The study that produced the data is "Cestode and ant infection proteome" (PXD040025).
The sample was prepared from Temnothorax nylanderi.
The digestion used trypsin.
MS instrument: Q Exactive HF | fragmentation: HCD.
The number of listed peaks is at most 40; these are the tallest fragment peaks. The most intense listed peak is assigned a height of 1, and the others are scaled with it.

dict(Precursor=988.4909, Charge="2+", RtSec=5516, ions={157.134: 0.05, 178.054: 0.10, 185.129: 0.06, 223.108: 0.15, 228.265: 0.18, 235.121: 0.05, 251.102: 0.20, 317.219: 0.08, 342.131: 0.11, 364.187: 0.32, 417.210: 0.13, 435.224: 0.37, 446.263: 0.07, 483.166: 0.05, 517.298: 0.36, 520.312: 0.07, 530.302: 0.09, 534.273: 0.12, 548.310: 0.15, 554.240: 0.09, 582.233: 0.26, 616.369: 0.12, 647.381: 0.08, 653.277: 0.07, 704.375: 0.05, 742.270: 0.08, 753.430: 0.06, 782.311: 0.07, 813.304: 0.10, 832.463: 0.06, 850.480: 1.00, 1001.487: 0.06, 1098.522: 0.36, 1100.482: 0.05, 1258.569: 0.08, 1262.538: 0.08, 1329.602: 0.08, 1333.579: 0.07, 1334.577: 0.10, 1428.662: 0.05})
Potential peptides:
1. SYLALVAC[Carbamidomethyl]PC[Trioxidation]PHVAEGLK: 90%
Calculated mass: 1974.9543 Da | Share of listed intensity explained: 79% | Observed mass: 1974.967 Da
Annotated peaks:
y_3+ 317.219
y_4+ 446.263
y_5+ 517.298
y_6+ 616.369
y_7+ 753.430
y_8+ 850.480
y_9+ 1001.487
y_10+ 1098.522
y_11+ 1258.569
y_12+ 1329.602
y_13+ 1428.662
b_2+ 251.102
b_3+ 364.187
b_4+ 435.224
b_5+ 548.310
b_6+ 647.381
y_8-H2O+ 832.463
b_4-H2O+ 417.210
b_5-H2O+ 530.302
a_2+ 223.108
a_5+ 520.312
internal-LA-CO 157.134
internal-LA 185.129
internal-PH 235.121
internal-PC[Trioxidation]PH 483.166
internal-PC[Trioxidation]PHV 582.233
internal-PC[Trioxidation]PHVA 653.277